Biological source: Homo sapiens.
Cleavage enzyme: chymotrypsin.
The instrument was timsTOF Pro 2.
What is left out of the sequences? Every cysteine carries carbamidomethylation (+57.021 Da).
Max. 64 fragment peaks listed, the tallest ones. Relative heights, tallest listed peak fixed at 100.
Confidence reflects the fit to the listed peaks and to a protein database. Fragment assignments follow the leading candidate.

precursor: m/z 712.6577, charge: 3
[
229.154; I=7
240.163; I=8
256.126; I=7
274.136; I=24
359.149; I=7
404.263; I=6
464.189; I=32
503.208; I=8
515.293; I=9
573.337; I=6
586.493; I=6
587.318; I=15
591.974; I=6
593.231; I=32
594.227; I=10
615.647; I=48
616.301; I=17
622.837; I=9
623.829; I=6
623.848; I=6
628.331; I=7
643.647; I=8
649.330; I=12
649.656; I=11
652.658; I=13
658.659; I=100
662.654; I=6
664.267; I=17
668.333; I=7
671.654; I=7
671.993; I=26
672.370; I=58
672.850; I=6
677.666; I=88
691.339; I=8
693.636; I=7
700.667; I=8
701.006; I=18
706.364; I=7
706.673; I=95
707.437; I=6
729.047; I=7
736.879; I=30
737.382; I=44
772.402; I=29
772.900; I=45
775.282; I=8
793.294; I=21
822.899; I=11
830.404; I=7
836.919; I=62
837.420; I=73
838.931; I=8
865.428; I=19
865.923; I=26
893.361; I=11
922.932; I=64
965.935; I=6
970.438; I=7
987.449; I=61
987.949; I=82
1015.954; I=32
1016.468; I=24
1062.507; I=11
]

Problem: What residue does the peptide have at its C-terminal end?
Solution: That is serine (S).

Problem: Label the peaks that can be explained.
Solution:
mz,ion
706.673,precursor-H2O+++
987.949,b18++ 13C
837.420,b15++ 13C
922.932,b17++
836.919,b15++
987.449,b18++
672.370,b12++
772.900,b14++ 13C
737.382,b13++ 13C
593.231,y6
1015.954,b19++
736.879,b13++
772.402,b14++
865.923,b16++ 13C
1016.468,b19++ 13C
793.294,y8
865.428,b16++
664.267,y7
587.318,b10++
594.227,y6 13C
622.837,b11++
775.282,y8-H2O
830.404,b7

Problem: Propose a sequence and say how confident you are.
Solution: TRKGEEESQKAVEAEGDEGS [confident]

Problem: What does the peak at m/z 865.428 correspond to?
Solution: The annotation at m/z 865.428 is b16++, which stands for the first 16 residues (TRKGEEESQKAVEAEG), charge 2+.